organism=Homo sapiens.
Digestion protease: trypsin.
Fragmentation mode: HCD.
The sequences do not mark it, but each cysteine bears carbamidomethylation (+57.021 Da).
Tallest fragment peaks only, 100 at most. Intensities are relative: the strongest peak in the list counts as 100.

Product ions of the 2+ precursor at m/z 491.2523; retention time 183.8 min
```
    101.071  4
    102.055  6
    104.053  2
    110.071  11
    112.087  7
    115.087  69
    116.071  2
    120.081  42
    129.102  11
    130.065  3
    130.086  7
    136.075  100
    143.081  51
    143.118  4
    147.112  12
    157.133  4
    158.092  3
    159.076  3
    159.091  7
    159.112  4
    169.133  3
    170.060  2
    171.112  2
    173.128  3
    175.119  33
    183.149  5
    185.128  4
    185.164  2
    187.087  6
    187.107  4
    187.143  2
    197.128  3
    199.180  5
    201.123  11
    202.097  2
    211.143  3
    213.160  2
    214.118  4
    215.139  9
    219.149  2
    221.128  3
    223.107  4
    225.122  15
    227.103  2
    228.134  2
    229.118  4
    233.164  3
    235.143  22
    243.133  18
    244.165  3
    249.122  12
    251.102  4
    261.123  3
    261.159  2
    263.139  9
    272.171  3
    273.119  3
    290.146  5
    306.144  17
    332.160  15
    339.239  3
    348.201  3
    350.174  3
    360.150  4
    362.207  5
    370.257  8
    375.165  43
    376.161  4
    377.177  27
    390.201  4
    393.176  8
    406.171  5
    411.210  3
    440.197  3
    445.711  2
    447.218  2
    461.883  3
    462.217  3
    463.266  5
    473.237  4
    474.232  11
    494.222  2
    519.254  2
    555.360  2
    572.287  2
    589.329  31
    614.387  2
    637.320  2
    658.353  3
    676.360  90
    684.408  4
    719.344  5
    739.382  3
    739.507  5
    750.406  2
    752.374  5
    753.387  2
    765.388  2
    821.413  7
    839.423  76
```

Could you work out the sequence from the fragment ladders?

The precursor at m/z 491.2523, charge 2+, has a neutral mass of 980.490 Da.

From a start of water plus a proton (19.018), the y ions read from the C-terminal end:
y1 175.119: +156.101 = R
y2 290.146: +115.027 = D
y3 377.177: +87.031 = S
y5 589.329: +212.152 = possibly L/I + V
y6 676.360: +87.031 = S
y7 839.423: +163.063 = Y
MH+ minus the last y ion: 142.07 = perhaps A + A

Reading the b ions from the N-terminus, with a proton (1.007) as the start:
b? 143.081: +142.074 = perhaps A + A
b? 306.144: +163.063 = Y
b? 393.176: +87.032 = S

These singly charged ions give only part of the sequence: [gap 142.074]YS[gap 212.152]SDR.

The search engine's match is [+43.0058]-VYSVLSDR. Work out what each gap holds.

- [+43.0058]-V: calculated 142.074, observed 142.074
- VL: calculated 212.152, observed 212.152
Peptide mass: 980.493 Da (calculated).

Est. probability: 99%
Fragment ions:
* 112.09 = imm(R-NH3)
* 115.09 = a1
* 136.08 = imm(Y)
* 143.08 = b1
* 158.09 = y1-NH3
* 159.11 = internal SV-CO
* 173.13 = internal LS-CO
* 175.12 = y1
* 185.16 = internal VL-CO
* 187.11 = internal SV
* 201.12 = internal LS
* 213.16 = internal VL
* 223.11 = internal YS-CO
* 251.10 = internal YS
* 273.12 = y2-NH3
* 290.15 = y2
* 306.14 = b2
* 360.15 = y3-NH3
* 375.17 = b3-H2O
* 377.18 = y3
* 393.18 = b3
* 411.21 = y7-H2O++
* 473.24 = y4-NH3
* 474.23 = b4-H2O
* 589.33 = y5
* 658.35 = y6-H2O
* 676.36 = y6
* 821.41 = y7-H2O
* 839.42 = y7